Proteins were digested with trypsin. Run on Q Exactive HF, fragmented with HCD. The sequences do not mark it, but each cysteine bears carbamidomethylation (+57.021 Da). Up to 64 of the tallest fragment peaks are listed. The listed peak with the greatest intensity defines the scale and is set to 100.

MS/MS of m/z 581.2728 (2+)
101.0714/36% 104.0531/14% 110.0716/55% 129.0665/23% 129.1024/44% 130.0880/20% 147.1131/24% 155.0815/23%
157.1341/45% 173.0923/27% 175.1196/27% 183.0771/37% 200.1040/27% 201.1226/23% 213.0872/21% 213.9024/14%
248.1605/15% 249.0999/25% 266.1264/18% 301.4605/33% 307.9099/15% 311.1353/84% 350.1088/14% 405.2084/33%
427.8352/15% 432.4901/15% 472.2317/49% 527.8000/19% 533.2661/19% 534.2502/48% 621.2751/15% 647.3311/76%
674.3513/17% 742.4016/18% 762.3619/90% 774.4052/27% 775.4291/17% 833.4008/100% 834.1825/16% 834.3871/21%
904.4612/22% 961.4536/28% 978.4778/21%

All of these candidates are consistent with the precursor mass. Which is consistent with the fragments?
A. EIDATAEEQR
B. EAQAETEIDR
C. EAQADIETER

The answer is EAQADIETER, option C. Matching the b and y ions to the spectrum gives 1 for A, 4 for B and 7 for C.

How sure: 99%
Annotation: imm. Q at 101.0714, a2 at 173.0923, y1 at 175.1196, b2-H2O at 183.0771, int AQ at 200.1040, b3-H2O at 311.1353, y3 at 405.2084, y8-H2O²⁺ at 472.2317, y4 at 534.2502, y5 at 647.3311, y6 at 762.3619, y7 at 833.4008, y8 at 961.4536